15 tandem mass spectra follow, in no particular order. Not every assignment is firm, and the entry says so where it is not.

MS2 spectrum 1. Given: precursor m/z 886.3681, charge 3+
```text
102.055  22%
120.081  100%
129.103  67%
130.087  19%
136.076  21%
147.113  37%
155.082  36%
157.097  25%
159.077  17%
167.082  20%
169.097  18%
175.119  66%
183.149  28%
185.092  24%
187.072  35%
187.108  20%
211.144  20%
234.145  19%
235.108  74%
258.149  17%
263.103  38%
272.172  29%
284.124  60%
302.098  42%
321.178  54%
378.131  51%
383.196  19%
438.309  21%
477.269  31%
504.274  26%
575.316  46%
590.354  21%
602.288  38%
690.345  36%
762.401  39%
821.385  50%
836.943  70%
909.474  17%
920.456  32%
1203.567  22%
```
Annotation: 102.055 = imm(E) | 120.081 = imm(F) | 129.103 = y1-H2O | 130.087 = y1-NH3 | 147.113 = y1 | 211.144 = b4-NH3++ | 234.145 = y2 | 321.178 = y3 | 438.309 = b4 | 477.269 = y5 | 590.354 = y6 | 762.401 = y8 | 909.474 = y9
Possible sequences: {"KPIVIDS[Phospho]AS[Phospho]EDDDDSFGDIGVSSK via the M+1 peak": "uncertain, 40%", "KPIVIDS[Phospho]ASEDDDDS[Phospho]FGDIGVSSK via the M+1 peak": "outside chance, 30%", "KPIVIDSAS[Phospho]EDDDDS[Phospho]FGDIGVSSK via the M+1 peak": "outside chance, 15%"}

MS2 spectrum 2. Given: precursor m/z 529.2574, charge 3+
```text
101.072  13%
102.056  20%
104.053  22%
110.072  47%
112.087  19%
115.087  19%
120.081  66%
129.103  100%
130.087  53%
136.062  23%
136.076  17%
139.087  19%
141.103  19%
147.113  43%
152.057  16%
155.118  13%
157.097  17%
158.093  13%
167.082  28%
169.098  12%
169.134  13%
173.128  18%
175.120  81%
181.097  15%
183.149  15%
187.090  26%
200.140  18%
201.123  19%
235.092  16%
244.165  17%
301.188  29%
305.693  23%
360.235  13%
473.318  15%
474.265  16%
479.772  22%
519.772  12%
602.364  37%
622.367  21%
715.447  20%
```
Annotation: 102.056 = imm(E) | 112.087 = imm(R-NH3) | 129.103 = y1-H2O | 130.087 = y1-NH3 | 147.113 = y1 | 360.235 = y3 | 473.318 = y4 | 602.364 = y5 | 715.447 = y6
Possible sequences: {"TT[Phospho]TDEEIIELGRK via the M+1 peak": "uncertain, 45%", "TTT[Phospho]DEEIIELGRK via the M+1 peak": "outside chance, 20%", "T[Phospho]TTDEEIIELGRK via the M+1 peak": "outside chance, 20%"}

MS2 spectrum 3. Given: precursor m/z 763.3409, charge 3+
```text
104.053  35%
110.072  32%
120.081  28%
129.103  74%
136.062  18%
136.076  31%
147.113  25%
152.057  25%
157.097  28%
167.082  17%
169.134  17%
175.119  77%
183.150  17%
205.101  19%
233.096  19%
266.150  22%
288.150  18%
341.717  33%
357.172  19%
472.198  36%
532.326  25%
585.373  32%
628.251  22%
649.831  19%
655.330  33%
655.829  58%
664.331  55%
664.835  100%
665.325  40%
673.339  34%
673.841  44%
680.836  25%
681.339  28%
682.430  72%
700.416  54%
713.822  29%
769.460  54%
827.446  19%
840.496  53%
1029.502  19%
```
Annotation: 104.053 = imm(M) | 175.119 = y1 | 205.101 = a2 | 233.096 = b2 | 341.717 = y6++ | 585.373 = y5 | 682.430 = y6 | 769.460 = y7 | 840.496 = y8
Possible sequences: {"TMS[Phospho]PVTDSNSDTMASPPVLTR via the M+1 peak": "uncertain, 40%", "TMSPVTDSNSDT[Phospho]MASPPVLTR via the M+1 peak": "outside chance, 15%", "TMSPVTDSNS[Phospho]DTMASPPVLTR via the M+1 peak": "outside chance, 15%", "TMSPVTDS[Phospho]NSDTMASPPVLTR via the M+1 peak": "outside chance, 10%"}

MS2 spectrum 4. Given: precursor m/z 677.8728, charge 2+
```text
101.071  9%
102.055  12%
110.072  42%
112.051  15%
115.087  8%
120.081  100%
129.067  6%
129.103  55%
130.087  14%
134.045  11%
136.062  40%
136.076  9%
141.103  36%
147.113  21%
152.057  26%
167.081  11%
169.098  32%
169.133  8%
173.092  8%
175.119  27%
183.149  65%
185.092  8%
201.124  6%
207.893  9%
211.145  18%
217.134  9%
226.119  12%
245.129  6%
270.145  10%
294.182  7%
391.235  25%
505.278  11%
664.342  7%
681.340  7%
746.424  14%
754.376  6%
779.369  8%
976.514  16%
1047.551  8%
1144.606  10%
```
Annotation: 101.071 = internal GA-CO | 102.055 = imm(E) | 120.081 = imm(F) | 129.067 = internal GA | 129.103 = y1-H2O | 130.087 = y1-NH3 | 141.103 = internal PA-CO | 147.113 = y1 | 169.098 = internal PA | 173.092 = internal AT | 183.149 = a2 | 211.145 = b2 | 217.134 = internal PF-CO | 245.129 = internal PF | 270.145 = internal PAT | 294.182 = y2 | 391.235 = y3 | 505.278 = y4 | 746.424 = y7 | 976.514 = y9 | 1047.551 = y10 | 1144.606 = y11
Possible sequences: {"PLPATEGALNPFK": "secure, 99%"}

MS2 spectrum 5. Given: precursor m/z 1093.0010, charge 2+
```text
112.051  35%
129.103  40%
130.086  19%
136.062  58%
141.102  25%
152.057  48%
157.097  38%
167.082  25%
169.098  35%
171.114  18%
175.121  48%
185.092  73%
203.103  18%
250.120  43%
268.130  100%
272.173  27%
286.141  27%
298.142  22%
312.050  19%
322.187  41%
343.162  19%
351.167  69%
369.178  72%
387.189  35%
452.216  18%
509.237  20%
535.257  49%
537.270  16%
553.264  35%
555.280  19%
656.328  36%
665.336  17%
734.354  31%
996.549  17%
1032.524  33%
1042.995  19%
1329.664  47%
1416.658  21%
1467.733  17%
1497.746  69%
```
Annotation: 175.121 = y1 | 185.092 = b2-H2O | 203.103 = b2 | 268.130 = internal TPS-H2O | 286.141 = internal TPS | 298.142 = internal PAE | 322.187 = y2 | 369.178 = b4-H2O | 387.189 = b4 | 535.257 = y5-H3PO4 | 555.280 = internal PSTTPA | 665.336 = y13-H3PO4++ | 734.354 = y7-H3PO4 | 1032.524 = y10-H3PO4 | 1329.664 = y13-H3PO4 | 1497.746 = y15-H3PO4
Possible sequences: {"TTPSTTPAPAEGQIAQGSS[Phospho]FR via the M+1 peak": "uncertain, 45%", "TTPSTTPAPAEGQIAQGS[Phospho]SFR via the M+1 peak": "outside chance, 15%"}

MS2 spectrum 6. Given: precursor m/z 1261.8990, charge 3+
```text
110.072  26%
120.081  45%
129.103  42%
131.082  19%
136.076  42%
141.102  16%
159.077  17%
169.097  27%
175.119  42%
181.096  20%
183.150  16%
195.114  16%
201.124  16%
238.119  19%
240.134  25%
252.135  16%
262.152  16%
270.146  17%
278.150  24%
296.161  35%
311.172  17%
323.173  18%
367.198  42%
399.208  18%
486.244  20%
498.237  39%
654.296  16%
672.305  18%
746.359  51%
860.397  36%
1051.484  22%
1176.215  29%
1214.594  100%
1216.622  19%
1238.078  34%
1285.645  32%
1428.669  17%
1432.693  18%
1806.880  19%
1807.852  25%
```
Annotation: 110.072 = imm(H) | 120.081 = imm(F) | 131.082 = a2 | 136.076 = imm(Y) | 141.102 = internal AP-CO | 159.077 = b2 | 169.097 = internal AP | 175.119 = y1 | 195.114 = internal PP | 238.119 = b3-H2O | 252.135 = internal PTA-H2O | 262.152 = y2 | 270.146 = internal PTA | 278.150 = internal PPT-H2O | 296.161 = internal PPT | 311.172 = internal PNV | 367.198 = internal APPT | 399.208 = y3 | 486.244 = y4 | 498.237 = internal PPTAM | 746.359 = y6 | 860.397 = y7 | 1214.594 = y11 | 1238.078 = y22++ | 1285.645 = y12 | 1432.693 = y13 | 1806.880 = y16
Possible sequences: {"SAPPTAMSSPNVS[Phospho]PPHSYSPYNFAPSGLNPYSHSR via the M+2 peak": "uncertain, 45%", "SAPPTAMSS[Phospho]PNVSPPHSYSPYNFAPSGLNPYSHSR via the M+2 peak": "outside chance, 25%", "SAPPTAMS[Phospho]SPNVSPPHSYSPYNFAPSGLNPYSHSR via the M+2 peak": "outside chance, 10%"}

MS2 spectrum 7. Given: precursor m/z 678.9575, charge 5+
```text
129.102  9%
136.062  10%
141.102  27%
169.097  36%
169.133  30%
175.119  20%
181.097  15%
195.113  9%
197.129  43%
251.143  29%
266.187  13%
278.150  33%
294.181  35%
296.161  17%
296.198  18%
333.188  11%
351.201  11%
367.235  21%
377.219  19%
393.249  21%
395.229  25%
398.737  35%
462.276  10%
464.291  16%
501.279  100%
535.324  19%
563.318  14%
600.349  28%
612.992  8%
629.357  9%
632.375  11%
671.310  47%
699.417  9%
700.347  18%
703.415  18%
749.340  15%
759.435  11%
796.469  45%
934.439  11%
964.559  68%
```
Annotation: 141.102 = internal PA-CO | 169.097 = internal PA | 169.133 = internal VP-CO | 175.119 = y1 | 195.113 = internal PP | 197.129 = internal VP | 251.143 = y5++ | 278.150 = internal PPT-H2O | 294.181 = internal PPV | 296.161 = internal PPT | 296.198 = internal PVV | 333.188 = y3 | 367.235 = internal PVVA | 393.249 = internal PPVV | 395.229 = internal PTVP | 398.737 = y8++ | 464.291 = internal PPVVA | 501.279 = y5 | 535.324 = internal PPVVAA | 563.318 = internal PTVPAP | 600.349 = y6 | 671.310 = b6 | 699.417 = y7 | 700.347 = b14-H3PO4++ | 749.340 = b14++ | 796.469 = y8 | 934.439 = b9-H3PO4 | 964.559 = y10
Possible sequences: {"RPSSENPPS[Phospho]PTVPAPPVVAAPPTVPAPVVPASAR via the M+1 peak": "probable, 85%", "RPSSENPPSPT[Phospho]VPAPPVVAAPPTVPAPVVPASAR via the M+1 peak": "outside chance, 5%"}

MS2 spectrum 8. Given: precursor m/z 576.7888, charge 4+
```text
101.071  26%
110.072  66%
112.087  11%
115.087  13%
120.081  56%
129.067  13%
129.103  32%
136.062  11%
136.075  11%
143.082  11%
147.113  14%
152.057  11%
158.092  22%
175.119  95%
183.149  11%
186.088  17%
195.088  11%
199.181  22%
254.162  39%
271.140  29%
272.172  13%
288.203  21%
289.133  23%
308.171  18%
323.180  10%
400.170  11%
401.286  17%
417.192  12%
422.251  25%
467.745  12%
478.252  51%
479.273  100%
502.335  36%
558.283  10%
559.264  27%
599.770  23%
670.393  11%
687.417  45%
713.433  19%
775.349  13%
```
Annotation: 101.071 = imm(Q) | 110.072 = imm(H) | 112.087 = imm(R-NH3) | 158.092 = y1-NH3 | 175.119 = y1 | 186.088 = internal GAG | 288.203 = y2 | 308.171 = b3 | 401.286 = y3 | 467.745 = b10-H3PO4++ | 502.335 = y4 | 599.770 = b12-H2O++ | 670.393 = y6-NH3 | 687.417 = y6
Possible sequences: {"LGHGSSLRGS[Phospho]PSASNGAGQTLLR via the M+1 peak": "uncertain, 50%", "LGHGS[Phospho]SLRGSPSASNGAGQTLLR via the M+1 peak": "outside chance, 15%", "LGHGSS[Phospho]LRGSPSASNGAGQTLLR via the M+1 peak": "outside chance, 15%"}

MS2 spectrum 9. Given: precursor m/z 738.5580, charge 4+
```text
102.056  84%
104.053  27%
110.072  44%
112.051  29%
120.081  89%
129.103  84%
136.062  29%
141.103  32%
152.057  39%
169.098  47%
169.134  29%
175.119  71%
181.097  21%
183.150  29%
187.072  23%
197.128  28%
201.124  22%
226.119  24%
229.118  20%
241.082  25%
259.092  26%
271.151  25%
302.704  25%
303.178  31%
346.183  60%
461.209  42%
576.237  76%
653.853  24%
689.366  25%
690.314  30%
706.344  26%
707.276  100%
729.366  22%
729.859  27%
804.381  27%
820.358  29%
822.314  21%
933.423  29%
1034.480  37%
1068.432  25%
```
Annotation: 102.056 = imm(E) | 104.053 = imm(M) | 120.081 = imm(F) | 175.119 = y1 | 271.151 = b2 | 346.183 = y3 | 461.209 = y4 | 576.237 = y5 | 707.276 = y6 | 820.358 = y7
Possible sequences: {"NRS[Phospho]EADFEKLEAESGEEEIMDDNGR via the M+1 peak": "favoured, 75%", "NRSEADFEKLEAES[Phospho]GEEEIMDDNGR via the M+1 peak": "outside chance, 10%"}

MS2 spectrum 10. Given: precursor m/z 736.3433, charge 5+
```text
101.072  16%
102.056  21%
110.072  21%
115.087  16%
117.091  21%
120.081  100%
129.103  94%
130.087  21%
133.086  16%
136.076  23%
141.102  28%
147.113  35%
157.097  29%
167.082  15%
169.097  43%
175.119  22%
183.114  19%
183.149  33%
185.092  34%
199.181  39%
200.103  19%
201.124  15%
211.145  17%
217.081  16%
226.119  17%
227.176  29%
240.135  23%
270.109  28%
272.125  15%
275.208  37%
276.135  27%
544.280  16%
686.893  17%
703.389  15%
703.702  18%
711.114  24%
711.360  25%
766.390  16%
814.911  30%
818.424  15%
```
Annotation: 101.072 = imm(Q) | 102.056 = imm(E) | 120.081 = imm(F) | 129.103 = y1-H2O | 130.087 = y1-NH3 | 147.113 = y1 | 199.181 = a2 | 227.176 = b2 | 240.135 = internal PAA | 272.125 = internal SSP | 275.208 = y2 | 544.280 = y5-H2O | 766.390 = y15-H3PO4++ | 814.911 = y16-H3PO4++ | 818.424 = b7
Possible sequences: {"LIFQVC[Carbamidomethyl]GVSSPSPSSESSTPAATSDDVS[Phospho]IKGDDKK via the M+1 peak": "outside chance, 35%", "LIFQVC[Carbamidomethyl]GVSSPSPSSESSTPAATS[Phospho]DDVSIKGDDKK via the M+1 peak": "outside chance, 10%", "LIFQVC[Carbamidomethyl]GVSSPSPSSESSTPAAT[Phospho]SDDVSIKGDDKK via the M+1 peak": "outside chance, 5%"}

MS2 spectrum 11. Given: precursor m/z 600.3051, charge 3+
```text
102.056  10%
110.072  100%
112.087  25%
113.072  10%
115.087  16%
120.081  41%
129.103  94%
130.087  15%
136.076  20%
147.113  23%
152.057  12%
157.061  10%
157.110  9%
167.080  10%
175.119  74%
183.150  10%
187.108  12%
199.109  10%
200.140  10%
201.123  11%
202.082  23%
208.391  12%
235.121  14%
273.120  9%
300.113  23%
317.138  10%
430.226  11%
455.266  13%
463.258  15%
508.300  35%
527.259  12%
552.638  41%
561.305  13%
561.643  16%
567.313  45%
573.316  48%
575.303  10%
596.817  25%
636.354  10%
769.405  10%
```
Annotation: 102.056 = imm(E) | 110.072 = imm(H) | 112.087 = imm(R-NH3) | 157.110 = y1-H2O | 175.119 = y1 | 300.113 = b2-NH3 | 317.138 = b2 | 430.226 = b3 | 463.258 = b7++ | 508.300 = y4 | 567.313 = precursor-H3PO4+++ | 596.817 = b10-H3PO4++ | 769.405 = b6
Possible sequences: {"C[Carbamidomethyl]RIPLERPTS[Phospho]PHVR via the M+1 peak": "probable, 85%"}

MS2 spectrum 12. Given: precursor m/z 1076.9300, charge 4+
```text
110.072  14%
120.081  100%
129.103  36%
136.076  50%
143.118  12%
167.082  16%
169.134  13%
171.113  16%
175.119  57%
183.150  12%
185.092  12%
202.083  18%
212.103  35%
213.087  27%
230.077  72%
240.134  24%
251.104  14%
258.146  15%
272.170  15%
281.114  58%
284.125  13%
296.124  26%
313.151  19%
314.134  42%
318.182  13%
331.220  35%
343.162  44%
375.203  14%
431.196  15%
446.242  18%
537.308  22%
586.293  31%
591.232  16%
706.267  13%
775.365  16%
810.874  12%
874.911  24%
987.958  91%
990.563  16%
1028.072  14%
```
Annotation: 136.076 = imm(Y) | 175.119 = y1 | 202.083 = a2 | 230.077 = b2 | 284.125 = internal PEG | 313.151 = internal PNT | 331.220 = y2 | 343.162 = b3 | 446.242 = y3 | 775.365 = y13++ | 810.874 = y14++ | 874.911 = y16++ | 987.958 = y18++
Possible sequences: {"NDIPDT[Phospho]YPNTYDYDDDESDPEGAAGLLAMQEDMDDRR via the M+2 peak": "outside chance, 20%", "NDIPDTY[Phospho]PNTYDYDDDESDPEGAAGLLAMQEDMDDRR via the M+2 peak": "outside chance, 15%", "NDIPDTYPNTYDY[Phospho]DDDESDPEGAAGLLAMQEDMDDRR via the M+2 peak": "outside chance, 15%", "NDIPDTYPNTY[Phospho]DYDDDESDPEGAAGLLAMQEDMDDRR via the M+2 peak": "outside chance, 15%"}

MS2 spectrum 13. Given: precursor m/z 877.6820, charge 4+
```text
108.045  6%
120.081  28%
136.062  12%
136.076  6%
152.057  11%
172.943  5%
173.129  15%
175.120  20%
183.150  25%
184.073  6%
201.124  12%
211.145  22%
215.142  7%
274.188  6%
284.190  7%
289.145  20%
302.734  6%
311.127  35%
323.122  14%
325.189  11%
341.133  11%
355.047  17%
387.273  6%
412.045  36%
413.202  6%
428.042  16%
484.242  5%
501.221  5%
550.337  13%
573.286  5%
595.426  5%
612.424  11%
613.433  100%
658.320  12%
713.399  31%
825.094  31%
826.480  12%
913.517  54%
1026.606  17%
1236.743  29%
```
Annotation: 120.081 = imm(F) | 136.076 = imm(Y) | 175.120 = y1 | 274.188 = y2 | 325.189 = internal PLN | 387.273 = y3 | 413.202 = b4-H2O | 484.242 = b5-H2O | 550.337 = y4 | 573.286 = b6 | 658.320 = internal PLNAFD | 713.399 = y5 | 826.480 = y6 | 913.517 = y7 | 1026.606 = y8 | 1236.743 = y10
Possible sequences: {"DTLTAASS[Phospho]EGLSLGDDPLNAFDPLISIYYLVR via the M+1 peak": "outside chance, 30%", "DTLTAASSEGLS[Phospho]LGDDPLNAFDPLISIYYLVR via the M+1 peak": "outside chance, 25%", "DTLTAAS[Phospho]SEGLSLGDDPLNAFDPLISIYYLVR via the M+1 peak": "outside chance, 25%", "DTLT[Phospho]AASSEGLSLGDDPLNAFDPLISIYYLVR via the M+1 peak": "outside chance, 5%"}

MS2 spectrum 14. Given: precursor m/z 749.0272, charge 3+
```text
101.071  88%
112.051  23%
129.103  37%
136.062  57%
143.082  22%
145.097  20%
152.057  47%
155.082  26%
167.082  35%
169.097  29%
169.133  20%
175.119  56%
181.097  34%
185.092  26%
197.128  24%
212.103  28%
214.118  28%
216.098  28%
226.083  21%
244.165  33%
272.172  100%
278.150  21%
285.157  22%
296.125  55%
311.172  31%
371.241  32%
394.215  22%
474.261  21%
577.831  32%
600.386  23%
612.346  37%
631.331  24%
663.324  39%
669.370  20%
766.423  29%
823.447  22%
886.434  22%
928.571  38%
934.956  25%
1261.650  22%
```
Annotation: none
Possible sequences: unidentified

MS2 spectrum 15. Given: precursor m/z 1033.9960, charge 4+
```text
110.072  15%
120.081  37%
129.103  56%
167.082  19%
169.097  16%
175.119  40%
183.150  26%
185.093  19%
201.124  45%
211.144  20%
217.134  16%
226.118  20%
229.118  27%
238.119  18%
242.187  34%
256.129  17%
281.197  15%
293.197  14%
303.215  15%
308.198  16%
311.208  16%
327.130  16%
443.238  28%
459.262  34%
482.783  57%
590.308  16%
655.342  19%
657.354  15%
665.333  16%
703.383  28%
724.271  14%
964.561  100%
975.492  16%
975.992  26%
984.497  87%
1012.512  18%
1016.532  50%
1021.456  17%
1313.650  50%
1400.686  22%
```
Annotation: 110.072 = imm(H) | 120.081 = imm(F) | 129.103 = y1-H2O | 703.383 = y6 | 724.271 = b6-H2O | 1016.532 = y20++ | 1021.456 = b9-H2O
Possible sequences: {"SRS[Phospho]PSFPLSPSAVAMSSSPFPPLGPPSHSSITSAPSMLQK via the M+1 peak": "outside chance, 10%", "S[Phospho]RSPSFPLSPSAVAMSSSPFPPLGPPSHSSITSAPSMLQK via the M+1 peak": "outside chance, 10%", "TRRPSDSAIGSDSDGSFGRHAQANGYQLETQIAQLQNR via the M+1 peak": "outside chance, 5%"}

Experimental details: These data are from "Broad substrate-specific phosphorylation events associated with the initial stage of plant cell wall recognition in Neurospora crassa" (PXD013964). Sampled organism(s): Neurospora crassa. The enzyme used for digestion was trypsin. These spectra were measured on Q Exactive.